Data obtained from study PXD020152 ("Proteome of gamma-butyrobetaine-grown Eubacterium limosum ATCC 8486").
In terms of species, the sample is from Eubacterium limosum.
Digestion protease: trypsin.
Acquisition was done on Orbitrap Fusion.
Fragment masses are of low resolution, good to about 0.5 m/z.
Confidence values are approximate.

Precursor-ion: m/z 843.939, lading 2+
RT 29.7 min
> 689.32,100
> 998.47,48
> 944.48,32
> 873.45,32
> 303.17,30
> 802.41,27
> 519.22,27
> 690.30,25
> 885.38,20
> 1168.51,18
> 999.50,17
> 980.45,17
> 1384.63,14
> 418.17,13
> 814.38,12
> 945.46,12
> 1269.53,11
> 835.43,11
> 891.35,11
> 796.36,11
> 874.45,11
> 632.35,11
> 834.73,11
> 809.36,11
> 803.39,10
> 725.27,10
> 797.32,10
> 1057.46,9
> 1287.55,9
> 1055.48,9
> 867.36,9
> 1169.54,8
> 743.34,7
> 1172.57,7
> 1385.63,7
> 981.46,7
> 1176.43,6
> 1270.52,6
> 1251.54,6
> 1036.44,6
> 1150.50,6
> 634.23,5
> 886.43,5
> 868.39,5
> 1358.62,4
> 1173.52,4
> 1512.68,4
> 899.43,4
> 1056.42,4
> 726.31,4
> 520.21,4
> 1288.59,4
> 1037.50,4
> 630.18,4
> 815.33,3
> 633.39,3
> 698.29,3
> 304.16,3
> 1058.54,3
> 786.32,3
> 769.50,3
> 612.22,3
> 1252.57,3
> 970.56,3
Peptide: VGATADDIAAIGITN[Deamidated]QR
Assignment confidence: 80%
Other contenders: VGATADDIAAIGITNQ[Deamidated]R (prob. 15%)
Neutral mass: 1685.863 Da
Marked peaks, assuming the first:
> 689.32,100 [y6+]
> 998.47,48 [b11+]
> 944.48,32 [y9+]
> 873.45,32 [y8+]
> 303.17,30 [y2+]
> 802.41,27 [y7+]
> 519.22,27 [y4+]
> 690.30,25 [y6+ M+1]
> 885.38,20 [b10+]
> 1168.51,18 [b13+]
> 999.50,17 [b11+ M+1]
> 980.45,17 [b11-H2O+]
> 1384.63,14 [b15+]
> 418.17,13 [y3+]
> 814.38,12 [b9+]
> 945.46,12 [y9+ M+1]
> 1269.53,11 [b14+ or y12-H2O+]
> 835.43,11 [unknown]
> 891.35,11 [unknown]
> 796.36,11 [b9-H2O+]
> 874.45,11 [y8+ M+1]
> 632.35,11 [y5+]
> 834.73,11 [p-H2O++]
> 809.36,11 [unknown]
> 803.39,10 [y7+ M+1]
> 725.27,10 [b8-H2O+]
> 797.32,10 [unknown]
> 1057.46,9 [y10+]
> 1287.55,9 [y12+]
> 1055.48,9 [b12+]
> 867.36,9 [b10-H2O+]
> 1169.54,8 [b13+ M+1]
> 743.34,7 [b8+]
> 1172.57,7 [y11+]
> 1385.63,7 [b15+ M+1]
> 981.46,7 [unknown]
> 1176.43,6 [unknown]
> 1270.52,6 [unknown]
> 1251.54,6 [b14-H2O+]
> 1036.44,6 [unknown]
> 1150.50,6 [b13-H2O+]
> 634.23,5 [unknown]
> 886.43,5 [b10+ M+1]
> 868.39,5 [unknown]
> 1358.62,4 [y13+]
> 1173.52,4 [y11+ M+1]
> 1512.68,4 [b16+]
> 899.43,4 [unknown]
> 1056.42,4 [b12+ M+1]
> 726.31,4 [unknown]
> 520.21,4 [y4+ M+1]
> 1288.59,4 [y12+ M+1]
> 1037.50,4 [unknown]
> 630.18,4 [b7+]
> 815.33,3 [b9+ M+1]
> 633.39,3 [y5+ M+1]
> 698.29,3 [unknown]
> 304.16,3 [unknown]
> 1058.54,3 [y10+ M+1]
> 786.32,3 [unknown]
> 769.50,3 [unknown]
> 612.22,3 [b7-H2O+]
> 1252.57,3 [b14-H2O+ M+1]
> 970.56,3 [a11+]